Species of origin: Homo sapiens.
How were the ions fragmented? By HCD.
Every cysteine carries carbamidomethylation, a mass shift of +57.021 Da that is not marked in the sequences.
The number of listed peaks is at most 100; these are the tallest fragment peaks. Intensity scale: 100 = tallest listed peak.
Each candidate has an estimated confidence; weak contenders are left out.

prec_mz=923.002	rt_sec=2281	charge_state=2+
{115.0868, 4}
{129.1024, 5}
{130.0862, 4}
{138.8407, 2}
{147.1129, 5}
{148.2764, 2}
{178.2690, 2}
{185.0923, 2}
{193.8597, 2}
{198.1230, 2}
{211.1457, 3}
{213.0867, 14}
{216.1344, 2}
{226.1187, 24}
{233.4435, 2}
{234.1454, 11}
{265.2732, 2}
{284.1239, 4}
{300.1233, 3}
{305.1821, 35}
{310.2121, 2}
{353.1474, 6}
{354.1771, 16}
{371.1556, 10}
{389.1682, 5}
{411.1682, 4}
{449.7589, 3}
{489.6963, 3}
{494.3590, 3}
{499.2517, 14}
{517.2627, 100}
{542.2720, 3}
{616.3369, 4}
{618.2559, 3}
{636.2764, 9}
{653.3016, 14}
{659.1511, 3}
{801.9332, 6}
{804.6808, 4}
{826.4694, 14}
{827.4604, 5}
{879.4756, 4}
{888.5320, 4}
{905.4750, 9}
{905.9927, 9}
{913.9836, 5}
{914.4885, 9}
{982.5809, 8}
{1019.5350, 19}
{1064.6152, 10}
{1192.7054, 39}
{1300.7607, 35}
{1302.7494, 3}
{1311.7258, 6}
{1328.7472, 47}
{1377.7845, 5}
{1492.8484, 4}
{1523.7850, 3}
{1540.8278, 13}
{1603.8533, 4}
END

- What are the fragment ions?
  147.1129 -> y1, 234.1454 -> y2, 305.1821 -> y3, 517.2627 -> y5, 616.3369 -> y6, 826.4694 -> y8, 982.5809 -> y9, 1192.7054 -> y11, 1377.7845 -> y13, 226.1187 -> b2, 354.1771 -> b3, 653.3016 -> b6, 1019.5350 -> b9, 1328.7472 -> b12, 1540.8278 -> b14, 129.1024 -> y1-H2O, 130.0862 -> y1-NH3, 216.1344 -> y2-H2O, 499.2517 -> y5-H2O, 1302.7494 -> y12-H2O, 801.9332 -> y15-NH3++, 636.2764 -> b6-NH3, 1311.7258 -> b12-NH3, 1523.7850 -> b14-NH3, 198.1230 -> a2, 914.4885 -> p-NH3++, 185.0923 -> int(PD-CO), 211.1457 -> int(PL), 213.0867 -> int(PD), 284.1239 -> int(PDA), 310.2121 -> int(PLV), 371.1556 -> int(PDAS)

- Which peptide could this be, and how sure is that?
  PQQNGQPLRPLVPDASK
Certainty: 99%
Could also be: none in contention

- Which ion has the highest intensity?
  That peak, m/z 517.2627, is y5: the last 5 residues (PDASK), charge 1+.

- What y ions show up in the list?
  y1, y2, y3, y5, y6, y8, y9, y11 and y13.